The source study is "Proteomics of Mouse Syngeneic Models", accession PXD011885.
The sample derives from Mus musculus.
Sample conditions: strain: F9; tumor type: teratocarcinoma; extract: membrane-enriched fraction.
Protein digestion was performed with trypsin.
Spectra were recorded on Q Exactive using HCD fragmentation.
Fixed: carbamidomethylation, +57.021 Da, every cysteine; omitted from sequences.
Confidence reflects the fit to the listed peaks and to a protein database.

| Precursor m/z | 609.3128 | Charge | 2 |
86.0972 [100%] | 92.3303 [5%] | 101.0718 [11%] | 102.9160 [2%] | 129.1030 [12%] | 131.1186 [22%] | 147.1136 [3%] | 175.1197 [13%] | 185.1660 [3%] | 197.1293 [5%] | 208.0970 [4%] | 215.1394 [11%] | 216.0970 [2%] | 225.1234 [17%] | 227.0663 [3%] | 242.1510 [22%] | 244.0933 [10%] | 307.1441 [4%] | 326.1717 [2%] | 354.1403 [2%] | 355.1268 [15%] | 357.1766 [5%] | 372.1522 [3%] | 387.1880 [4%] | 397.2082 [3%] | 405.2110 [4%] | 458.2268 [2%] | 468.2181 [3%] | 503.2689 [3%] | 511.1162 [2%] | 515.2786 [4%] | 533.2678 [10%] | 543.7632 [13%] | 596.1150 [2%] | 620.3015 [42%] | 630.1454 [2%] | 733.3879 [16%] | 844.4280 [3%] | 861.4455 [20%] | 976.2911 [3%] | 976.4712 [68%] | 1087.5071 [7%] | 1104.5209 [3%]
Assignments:
y1 +R 175.1197
y3 +TE 405.2110
y4 +Q 533.2678
y5 +S 620.3015
y6 +L 733.3879
y7 +Q 861.4455
y8 +D 976.4712
b2 +IQ 242.1510
b3 +D 357.1766
y9-NH3 1087.5071
y9-H2O++ 543.7632
b2-NH3 225.1234
int. SQ 216.0970
int. QD 244.0933
int. QDQ 372.1522
immonium L/I 86.0972
immonium Q 101.0718
Ranked matches:
- IQDQLSQTER 99%
Elemental formula: C49H84N16O20
Calculated mass: 1216.6048 Da
Precursor error: +5.1 ppm
Taxon: Mus musculus
Order not shown by the fragments: I1-Q2, T8-E9